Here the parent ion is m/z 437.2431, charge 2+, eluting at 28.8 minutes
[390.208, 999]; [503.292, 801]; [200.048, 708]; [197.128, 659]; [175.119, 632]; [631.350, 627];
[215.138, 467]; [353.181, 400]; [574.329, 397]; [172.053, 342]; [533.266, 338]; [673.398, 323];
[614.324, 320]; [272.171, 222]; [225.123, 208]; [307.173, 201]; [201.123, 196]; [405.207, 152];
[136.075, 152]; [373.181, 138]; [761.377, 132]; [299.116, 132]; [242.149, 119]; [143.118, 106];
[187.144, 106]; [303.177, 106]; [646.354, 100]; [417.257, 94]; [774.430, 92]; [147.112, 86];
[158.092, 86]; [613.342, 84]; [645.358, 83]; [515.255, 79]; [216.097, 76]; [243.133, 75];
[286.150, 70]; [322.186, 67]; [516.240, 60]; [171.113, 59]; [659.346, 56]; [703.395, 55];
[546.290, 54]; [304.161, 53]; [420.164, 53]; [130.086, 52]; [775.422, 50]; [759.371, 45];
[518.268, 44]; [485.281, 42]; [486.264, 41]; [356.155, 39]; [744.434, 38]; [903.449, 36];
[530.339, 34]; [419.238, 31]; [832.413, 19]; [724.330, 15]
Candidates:
#1 ELQISQR: confident, 99%
PTMs: none
Share of listed intensity explained: 53%
Bond coverage: 6 of 6
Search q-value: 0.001
Neutral mass: 872.472 Da
Stretches of unproven order: none
Fragment matches:
m/z 158.09: y(1)-NH3
m/z 175.12: y(1)
m/z 201.12: internal-IS
m/z 215.14: a(2)
m/z 216.10: internal-SQ
m/z 225.12: b(2)-H2O
m/z 242.15: internal-LQ
m/z 243.13: b(2)
m/z 286.15: y(2)-NH3
m/z 303.18: y(2)
m/z 307.17: y(5)-H2O 2+
m/z 353.18: b(3)-H2O
m/z 373.18: y(3)-NH3
m/z 390.21: y(3)
m/z 485.28: y(4)-H2O
m/z 486.26: y(4)-NH3
m/z 503.29: y(4)
m/z 613.34: y(5)-H2O
m/z 614.32: y(5)-NH3
m/z 631.35: y(5)
m/z 744.43: y(6)

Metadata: Material from Mus musculus was analysed. Sample conditions: strain: AML12; material: hepatocyte cell line cells; genotype: doxycycline-inducible Uhrf2-BioID; treatment: doxycycline + MG-132; dose: doxycycline 10 ug/ml, MG-132 5 uM; medium: DMEM, 10% FBS, 1% penicillin/streptomycin, 50 uM biotin; extract: streptavidin pull-down of biotinylated proteins. Protease used: trypsin. The instrument was Q Exactive HF.